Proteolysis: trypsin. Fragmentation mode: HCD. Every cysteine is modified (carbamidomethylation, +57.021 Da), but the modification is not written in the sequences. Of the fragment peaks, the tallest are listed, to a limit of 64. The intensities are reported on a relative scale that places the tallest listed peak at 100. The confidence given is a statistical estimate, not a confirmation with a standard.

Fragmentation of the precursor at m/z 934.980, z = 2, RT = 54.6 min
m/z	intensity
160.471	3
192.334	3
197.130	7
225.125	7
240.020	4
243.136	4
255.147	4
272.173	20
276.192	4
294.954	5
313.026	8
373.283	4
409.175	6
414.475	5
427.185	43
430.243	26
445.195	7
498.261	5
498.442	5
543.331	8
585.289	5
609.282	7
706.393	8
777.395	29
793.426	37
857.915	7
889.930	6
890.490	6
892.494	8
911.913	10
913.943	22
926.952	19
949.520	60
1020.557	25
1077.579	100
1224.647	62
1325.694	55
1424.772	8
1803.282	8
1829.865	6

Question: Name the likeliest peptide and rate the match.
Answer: {"[Acetyl]-SISDVTFGAGVSYIGTPR": "confident, 99%"}

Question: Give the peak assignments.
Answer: 225.125 = b2-H2O | 243.136 = b2 | 255.147 = y2-NH3 | 272.173 = y2 | 427.185 = b4-H2O | 430.243 = y4 | 445.195 = b4 | 543.331 = y5 | 706.393 = y6 | 793.426 = y7 | 892.494 = y8 | 949.520 = y9 | 1020.557 = y10 | 1077.579 = y11 | 1224.647 = y12 | 1325.694 = y13 | 1424.772 = y14